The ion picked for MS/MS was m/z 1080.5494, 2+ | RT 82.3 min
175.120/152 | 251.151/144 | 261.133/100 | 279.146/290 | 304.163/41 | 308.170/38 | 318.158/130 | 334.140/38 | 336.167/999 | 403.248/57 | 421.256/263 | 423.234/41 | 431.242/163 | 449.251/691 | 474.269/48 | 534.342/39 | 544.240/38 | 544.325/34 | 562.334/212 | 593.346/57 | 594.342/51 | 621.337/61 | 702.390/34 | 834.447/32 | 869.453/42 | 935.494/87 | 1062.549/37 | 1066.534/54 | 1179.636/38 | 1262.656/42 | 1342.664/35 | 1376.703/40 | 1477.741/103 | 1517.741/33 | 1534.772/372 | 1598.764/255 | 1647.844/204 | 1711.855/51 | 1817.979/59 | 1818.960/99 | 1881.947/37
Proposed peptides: {"(fo)-LHGLIGTNM(ox)IMNSIFGLER": "fairly confident, 90%"}
Precursor error: -1.1 ppm
Share of listed intensity explained: 88%
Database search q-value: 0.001
From protein: Cyclic di-AMP receptor B (darB, O31698)
Organism: Bacillus subtilis
Order not fixed by the main ion series: L1-H2, G6-N8, M9-I10, N12-I14, G16-L17
Identified fragments:
y1: 175.12
y2: 304.16
y4: 474.27
y5: 621.34
y8: 935.49
y9: 1066.53
y14: 1598.76
y15: 1711.86
y17: 1881.95
b2: 279.15
b3: 336.17
b4: 449.25
b5: 562.33
b8: 834.45
y11-CH4SO: 1262.66
y12-CH4SO: 1376.70
y13-CH4SO: 1477.74
y14-CH4SO: 1534.77
y15-CH4SO: 1647.84
b2-H2O: 261.13
b3-H2O: 318.16
b4-H2O: 431.24
b5-H2O: 544.33
b7-H2O: 702.39
a2: 251.15
a3: 308.17
a4: 421.26
a5: 534.34

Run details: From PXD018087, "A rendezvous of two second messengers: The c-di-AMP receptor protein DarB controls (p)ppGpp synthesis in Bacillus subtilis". Sample: Bacillus subtilis subsp. subtilis str. 168. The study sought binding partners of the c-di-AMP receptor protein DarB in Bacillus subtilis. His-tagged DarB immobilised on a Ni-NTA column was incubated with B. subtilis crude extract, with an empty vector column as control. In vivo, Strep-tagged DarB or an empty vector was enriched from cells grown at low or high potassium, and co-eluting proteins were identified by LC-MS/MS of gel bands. Sample conditions: strain: 168; material: affinity pull-down eluate; extract: SDS-PAGE gel band, in-gel trypsin digest. The protease here was trypsin. Fragmentation = HCD.